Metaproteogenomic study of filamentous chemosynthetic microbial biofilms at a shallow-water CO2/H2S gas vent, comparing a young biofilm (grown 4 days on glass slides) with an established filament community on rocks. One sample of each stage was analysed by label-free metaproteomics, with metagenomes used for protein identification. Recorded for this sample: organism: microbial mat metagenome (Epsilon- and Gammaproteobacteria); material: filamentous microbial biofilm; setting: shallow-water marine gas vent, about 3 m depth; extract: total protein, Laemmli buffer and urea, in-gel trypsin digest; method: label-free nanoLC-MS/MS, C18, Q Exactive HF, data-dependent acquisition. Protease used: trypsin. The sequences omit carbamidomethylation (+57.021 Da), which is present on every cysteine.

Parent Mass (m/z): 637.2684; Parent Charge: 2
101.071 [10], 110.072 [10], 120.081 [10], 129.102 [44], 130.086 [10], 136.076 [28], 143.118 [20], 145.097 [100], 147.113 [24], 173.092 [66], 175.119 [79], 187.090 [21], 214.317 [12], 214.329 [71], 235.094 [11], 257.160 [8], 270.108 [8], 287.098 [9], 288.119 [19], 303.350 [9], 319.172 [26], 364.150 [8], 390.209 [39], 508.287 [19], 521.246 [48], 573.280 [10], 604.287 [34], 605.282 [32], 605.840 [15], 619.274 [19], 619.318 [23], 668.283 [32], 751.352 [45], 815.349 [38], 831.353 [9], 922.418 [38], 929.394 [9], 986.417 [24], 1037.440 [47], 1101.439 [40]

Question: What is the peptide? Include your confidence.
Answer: TADGNFM[+15.9949]MAGSR (confidence 0.95)

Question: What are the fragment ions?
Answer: 145.097: a2, 175.119: y1, 173.092: b2, 521.246: y5, 1037.440: y10-CH4SO, 751.352: y7-CH4SO, 1101.439: y10, 390.209: y4, 922.418: y9-CH4SO, 815.349: y7, 604.287: y6-CH4SO, 668.283: y6, 319.172: y3, 986.417: y9, 288.119: b3, 120.081: immonium F, 287.098: internal DGN, 929.394: y8, 270.108: b3-H2O

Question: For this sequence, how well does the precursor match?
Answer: Calc. m/z 637.2686, error -0.4 ppm.